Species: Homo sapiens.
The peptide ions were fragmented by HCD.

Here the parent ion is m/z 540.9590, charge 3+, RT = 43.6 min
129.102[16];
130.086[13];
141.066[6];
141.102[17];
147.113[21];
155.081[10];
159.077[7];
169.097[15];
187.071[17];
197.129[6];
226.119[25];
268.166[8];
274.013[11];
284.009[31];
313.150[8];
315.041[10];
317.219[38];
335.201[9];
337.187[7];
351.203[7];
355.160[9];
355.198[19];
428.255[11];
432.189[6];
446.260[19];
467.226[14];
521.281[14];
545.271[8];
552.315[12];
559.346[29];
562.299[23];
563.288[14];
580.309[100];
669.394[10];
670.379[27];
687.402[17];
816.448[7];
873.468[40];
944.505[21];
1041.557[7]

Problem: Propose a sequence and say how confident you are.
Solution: SPQPGLPAGEQLEGLK
Assignment confidence: 99%

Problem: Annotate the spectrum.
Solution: 129.102 = y1-H2O, 130.086 = y1-NH3, 141.102 = internal PA-CO, 147.113 = y1, 155.081 = internal PG, 159.077 = internal GE-CO, 169.097 = internal PA, 187.071 = internal GE, 226.119 = internal PQ, 268.166 = internal PGL, 313.150 = b3, 317.219 = y3, 335.201 = y6-H2O++, 355.160 = internal PAGE, 428.255 = y4-H2O, 446.260 = y4, 467.226 = b5, 521.281 = y10++, 552.315 = a6, 559.346 = y5, 562.299 = b6-H2O, 563.288 = b6-NH3, 580.309 = b6, 669.394 = y6-H2O, 670.379 = y6-NH3, 687.402 = y6, 816.448 = y7, 873.468 = y8, 944.505 = y9, 1041.557 = y10

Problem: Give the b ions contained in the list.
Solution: b3, b5 and b6.

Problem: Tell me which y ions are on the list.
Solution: y1, y3, y4, y5, y6, y7, y8, y9 and y10.

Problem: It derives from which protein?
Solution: Cell division cycle-associated protein 3 (CDCA3, Q99618), residues 44 to 59.